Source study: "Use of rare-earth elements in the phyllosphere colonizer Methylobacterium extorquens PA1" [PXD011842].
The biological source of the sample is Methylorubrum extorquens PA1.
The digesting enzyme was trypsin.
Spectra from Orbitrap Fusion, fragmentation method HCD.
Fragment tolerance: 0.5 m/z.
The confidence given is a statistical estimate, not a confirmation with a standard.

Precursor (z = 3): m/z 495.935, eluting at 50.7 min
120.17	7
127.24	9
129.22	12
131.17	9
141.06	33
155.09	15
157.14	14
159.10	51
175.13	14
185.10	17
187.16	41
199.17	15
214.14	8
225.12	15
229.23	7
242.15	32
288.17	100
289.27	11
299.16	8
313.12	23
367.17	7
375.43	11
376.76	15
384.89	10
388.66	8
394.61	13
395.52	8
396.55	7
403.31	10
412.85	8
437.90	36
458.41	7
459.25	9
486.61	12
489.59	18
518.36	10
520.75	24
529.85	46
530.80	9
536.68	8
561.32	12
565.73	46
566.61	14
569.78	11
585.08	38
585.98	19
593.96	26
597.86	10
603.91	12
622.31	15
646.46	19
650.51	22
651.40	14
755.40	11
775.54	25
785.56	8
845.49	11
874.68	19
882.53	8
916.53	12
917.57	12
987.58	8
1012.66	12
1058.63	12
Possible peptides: {"GELQALVEKDDLR": 0.99}
Chemical formula: C63H108N18O23
Share of listed intensity explained: 45%
Bond coverage: 11 of 12
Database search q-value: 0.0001
From protein: Transaldolase (tal, A0AAX3WE21)
Location: 28-40
Protein's organism: Methylorubrum extorquens
Peak annotations: 157.14 (y1-H2O), 159.10 (a2), 175.13 (y1), 187.16 (b2), 288.17 (y2), 388.66 (y6++), 403.31 (y3), 437.90 (y7++), 518.36 (y4), 529.85 (y9++), 585.08 (y10-H2O++), 593.96 (y10++), 646.46 (y5), 650.51 (y11++), 775.54 (y6), 874.68 (y7), 987.58 (y8), 1058.63 (y9)